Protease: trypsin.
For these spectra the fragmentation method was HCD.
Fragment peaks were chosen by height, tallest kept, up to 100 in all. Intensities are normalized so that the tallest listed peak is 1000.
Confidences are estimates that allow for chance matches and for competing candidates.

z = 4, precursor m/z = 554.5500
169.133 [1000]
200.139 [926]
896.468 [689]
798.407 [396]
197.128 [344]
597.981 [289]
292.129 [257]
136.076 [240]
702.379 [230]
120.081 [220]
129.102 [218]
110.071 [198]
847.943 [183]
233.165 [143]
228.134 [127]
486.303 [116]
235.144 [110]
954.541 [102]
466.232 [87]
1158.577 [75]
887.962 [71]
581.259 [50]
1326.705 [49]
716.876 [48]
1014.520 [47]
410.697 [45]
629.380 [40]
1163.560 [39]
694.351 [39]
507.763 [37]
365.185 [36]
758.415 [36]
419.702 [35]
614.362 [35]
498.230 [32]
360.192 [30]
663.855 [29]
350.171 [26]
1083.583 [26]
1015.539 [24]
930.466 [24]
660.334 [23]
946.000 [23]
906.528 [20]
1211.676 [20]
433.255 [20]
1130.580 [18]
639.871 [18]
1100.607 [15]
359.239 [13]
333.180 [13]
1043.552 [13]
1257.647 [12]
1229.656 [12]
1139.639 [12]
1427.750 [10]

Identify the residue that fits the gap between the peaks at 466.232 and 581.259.
With a residue mass of 115.027, aspartate (D) matches the gap of 115.027.

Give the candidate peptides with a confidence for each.
NLPVPVYLRPLDEKDTSMK (confidence 99%)

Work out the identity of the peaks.
129.102 → y(1)-H2O
136.076 → immonium Y
169.133 → int PV-CO
197.128 → int PV
200.139 → a(2)
228.134 → b(2)
360.192 → int PVY
365.185 → y(3)
410.697 → y(7)-H2O++
419.702 → y(7)++
433.255 → int YLR
466.232 → y(4)
581.259 → y(5)
597.981 → y(15)+++
629.380 → int PVYLR
660.334 → y(11)++
716.876 → y(12)++
798.407 → y(13)++
847.943 → y(14)++
887.962 → y(15)-NH3++
896.468 → y(15)++
946.000 → y(16)++
1163.560 → y(10)